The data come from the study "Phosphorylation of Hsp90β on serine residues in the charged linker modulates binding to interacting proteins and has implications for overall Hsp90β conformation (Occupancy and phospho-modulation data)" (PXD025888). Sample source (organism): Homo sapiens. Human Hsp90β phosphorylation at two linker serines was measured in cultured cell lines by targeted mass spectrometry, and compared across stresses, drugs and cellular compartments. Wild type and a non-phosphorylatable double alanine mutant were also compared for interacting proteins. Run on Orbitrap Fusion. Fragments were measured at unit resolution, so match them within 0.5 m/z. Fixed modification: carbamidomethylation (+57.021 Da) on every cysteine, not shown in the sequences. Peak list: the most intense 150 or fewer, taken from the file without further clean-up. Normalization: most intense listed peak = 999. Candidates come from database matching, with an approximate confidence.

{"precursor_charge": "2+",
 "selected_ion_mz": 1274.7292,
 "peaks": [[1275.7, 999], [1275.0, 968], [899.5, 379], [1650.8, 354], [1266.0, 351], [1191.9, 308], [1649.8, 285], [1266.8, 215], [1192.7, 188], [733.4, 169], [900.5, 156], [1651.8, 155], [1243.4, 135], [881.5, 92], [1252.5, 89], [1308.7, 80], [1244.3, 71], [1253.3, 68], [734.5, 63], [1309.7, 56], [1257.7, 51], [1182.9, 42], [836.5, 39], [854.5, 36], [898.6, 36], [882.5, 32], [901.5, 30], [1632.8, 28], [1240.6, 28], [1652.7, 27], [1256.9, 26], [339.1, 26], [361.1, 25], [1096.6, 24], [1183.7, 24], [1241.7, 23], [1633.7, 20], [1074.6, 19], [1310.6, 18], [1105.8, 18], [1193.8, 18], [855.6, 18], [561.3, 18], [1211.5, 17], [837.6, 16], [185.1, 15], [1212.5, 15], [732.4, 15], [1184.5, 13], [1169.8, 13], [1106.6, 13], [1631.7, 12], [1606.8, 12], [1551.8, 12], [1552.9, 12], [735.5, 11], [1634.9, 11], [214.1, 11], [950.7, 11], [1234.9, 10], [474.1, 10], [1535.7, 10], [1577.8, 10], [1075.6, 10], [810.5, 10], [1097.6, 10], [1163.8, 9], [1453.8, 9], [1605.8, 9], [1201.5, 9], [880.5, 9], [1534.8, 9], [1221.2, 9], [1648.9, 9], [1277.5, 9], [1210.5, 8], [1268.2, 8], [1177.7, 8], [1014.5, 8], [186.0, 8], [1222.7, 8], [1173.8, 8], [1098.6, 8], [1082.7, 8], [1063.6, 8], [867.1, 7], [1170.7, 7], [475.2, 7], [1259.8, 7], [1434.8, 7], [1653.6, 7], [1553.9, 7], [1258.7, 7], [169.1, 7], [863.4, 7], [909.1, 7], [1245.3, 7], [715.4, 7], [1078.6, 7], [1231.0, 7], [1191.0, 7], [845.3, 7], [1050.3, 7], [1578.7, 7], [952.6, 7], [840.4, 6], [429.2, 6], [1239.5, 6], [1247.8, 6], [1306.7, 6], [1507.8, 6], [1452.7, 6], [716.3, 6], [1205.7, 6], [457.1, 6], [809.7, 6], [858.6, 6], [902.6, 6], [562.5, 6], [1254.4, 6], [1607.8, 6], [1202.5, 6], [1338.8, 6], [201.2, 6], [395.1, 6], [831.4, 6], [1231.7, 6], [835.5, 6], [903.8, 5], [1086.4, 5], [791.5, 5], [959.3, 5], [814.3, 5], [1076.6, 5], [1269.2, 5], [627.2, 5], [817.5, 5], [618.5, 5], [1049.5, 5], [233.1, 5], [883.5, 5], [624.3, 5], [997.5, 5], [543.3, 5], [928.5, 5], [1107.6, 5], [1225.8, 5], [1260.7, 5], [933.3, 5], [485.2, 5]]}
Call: NVFIIGATNR(+10)PDIIDPAILR(+10)PGR(+10) (prob. 99%)
Precursor error: +0.4 ppm | Matched intensity: 31% | Measured neutral mass: 2547.444 Da
Ion assignments: 185.1 (y1), 214.1 (b2), 339.1 (y3), 361.1 (b3), 474.1 (b4), 881.5 (y8-H2O), 899.5 (y8), 900.5 (y8+i), 1014.5 (y9), 1096.6 (b10), 1097.6 (b10+i), 1182.9 (b22²⁺), 1222.7 (y11-H2O), 1240.6 (y11), 1241.7 (y11+i), 1266.0 (p-H2O²⁺), 1308.7 (b12), 1309.7 (b12+i), 1534.8 (b14), 1535.7 (b14+i), 1631.7 (b15-H2O), 1632.8 (b15-NH3), 1633.7 (b15-NH3+i), 1649.8 (b15), 1650.8 (b15+i)